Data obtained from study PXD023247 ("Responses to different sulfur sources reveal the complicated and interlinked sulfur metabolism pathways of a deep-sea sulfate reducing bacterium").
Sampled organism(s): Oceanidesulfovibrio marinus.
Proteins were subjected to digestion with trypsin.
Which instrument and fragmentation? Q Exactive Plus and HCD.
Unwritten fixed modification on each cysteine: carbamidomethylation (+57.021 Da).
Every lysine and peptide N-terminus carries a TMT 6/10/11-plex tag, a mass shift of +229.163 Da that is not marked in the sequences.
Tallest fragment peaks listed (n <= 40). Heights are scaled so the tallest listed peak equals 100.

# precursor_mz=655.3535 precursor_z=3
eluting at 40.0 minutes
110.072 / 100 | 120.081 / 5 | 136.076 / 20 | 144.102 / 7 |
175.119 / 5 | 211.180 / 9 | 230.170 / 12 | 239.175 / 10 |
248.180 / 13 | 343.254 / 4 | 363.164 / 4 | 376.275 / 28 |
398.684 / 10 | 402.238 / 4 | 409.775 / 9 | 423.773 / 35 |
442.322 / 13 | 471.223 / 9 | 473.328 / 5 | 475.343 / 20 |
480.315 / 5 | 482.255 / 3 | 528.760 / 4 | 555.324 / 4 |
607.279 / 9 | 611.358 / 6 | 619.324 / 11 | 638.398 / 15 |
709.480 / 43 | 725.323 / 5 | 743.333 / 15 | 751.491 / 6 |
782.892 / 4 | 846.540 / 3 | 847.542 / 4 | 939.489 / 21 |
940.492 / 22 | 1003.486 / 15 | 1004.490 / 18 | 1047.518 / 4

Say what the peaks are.
* 376.275 = y(1)
* 475.343 = y(2)
* 751.491 = y(4)
* 611.358 = y(8)++
* 482.255 = b(2)
* 743.333 = b(4)
* 607.279 = b(8)++
* 725.323 = b(4)-H2O
* 363.164 = b(4)-H2O++
* 471.223 = internal PPFE
* 110.072 = imm(H)
* 120.081 = imm(F)
* 136.076 = imm(Y)
* 230.170 = whole tag

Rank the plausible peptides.
HDCTPPFEIYVK (prob. 99%)
Probably mixed in: LVPVAHLPTGEPIM[+15.9949]SR [z=3] - y(1) 175.119, b(2) 442.322, y(5) 619.324, b(5) 709.480, b(6) 846.540, y(9) 1003.486